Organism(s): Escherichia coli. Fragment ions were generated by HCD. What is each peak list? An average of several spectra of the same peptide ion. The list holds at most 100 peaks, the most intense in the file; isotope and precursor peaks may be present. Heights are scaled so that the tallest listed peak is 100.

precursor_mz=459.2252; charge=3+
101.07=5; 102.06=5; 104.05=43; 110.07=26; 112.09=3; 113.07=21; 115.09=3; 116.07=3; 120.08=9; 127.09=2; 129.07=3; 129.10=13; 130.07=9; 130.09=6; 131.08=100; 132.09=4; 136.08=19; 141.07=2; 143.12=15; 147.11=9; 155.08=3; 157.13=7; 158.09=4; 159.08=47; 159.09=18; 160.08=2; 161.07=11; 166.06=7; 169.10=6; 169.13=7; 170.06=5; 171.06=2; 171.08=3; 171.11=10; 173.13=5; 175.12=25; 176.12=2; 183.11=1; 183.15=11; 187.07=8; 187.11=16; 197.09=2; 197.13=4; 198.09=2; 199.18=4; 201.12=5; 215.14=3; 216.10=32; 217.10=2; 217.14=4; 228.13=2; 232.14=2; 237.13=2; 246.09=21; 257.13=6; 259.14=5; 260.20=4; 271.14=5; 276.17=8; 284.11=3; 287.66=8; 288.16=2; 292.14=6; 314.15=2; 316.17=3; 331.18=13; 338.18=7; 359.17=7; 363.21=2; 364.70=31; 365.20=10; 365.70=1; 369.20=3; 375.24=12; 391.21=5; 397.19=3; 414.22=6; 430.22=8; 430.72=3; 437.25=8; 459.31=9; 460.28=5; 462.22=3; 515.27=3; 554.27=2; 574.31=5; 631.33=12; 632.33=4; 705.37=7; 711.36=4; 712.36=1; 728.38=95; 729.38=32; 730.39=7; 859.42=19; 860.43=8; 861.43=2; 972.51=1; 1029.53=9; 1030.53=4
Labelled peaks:
175.12,y1
338.18,y2
437.25,y3
574.31,y4
287.66,y4++
631.33,y5
316.17,y5++
728.38,y6
364.70,y6++
859.42,y7
430.22,y7++
972.51,y8
1029.53,y9
515.27,y9++
159.08,b2
216.10,b3
158.09,y1-NH3
711.36,y6-NH3
141.07,b2-H2O
198.09,b3-H2O
131.08,a2
101.07,AG-CO internal
127.09,PG-CO internal
129.07,AG internal
143.12,GL-CO internal
155.08,PG internal
171.11,GL internal
237.13,HV internal
246.09,GMG internal
292.14,PGH internal
359.17,GMGL internal
391.21,PGHV internal
554.27,PGHVY internal
104.05,imm M
110.07,imm H
112.09,imm R-NH3
136.08,imm Y
132.09,a2 isotope
160.08,b2 isotope
176.12,y1 isotope
217.10,b3 isotope
288.16,y4++ isotope
365.20,y6++ isotope
365.70,y6++ 2nd isotope
430.72,y7++ isotope
632.33,y5 isotope
712.36,y6-NH3 isotope
729.38,y6 isotope
730.39,y6 2nd isotope
860.43,y7 isotope
861.43,y7 2nd isotope
1030.53,y9 isotope
Match: SAGMGLMPGHVYR [99%]
Modifications: none
Formula: C59H94N18O16S2
Calculated mass: 1374.6537 Da
Explained intensity: 69%
Bond coverage: 11 of 12
From protein: 4-aminobutyrate aminotransferase GabT (gabT, P22256)
Protein positions: 156-168
Species: Escherichia coli
Stretches of unproven order: S1-A2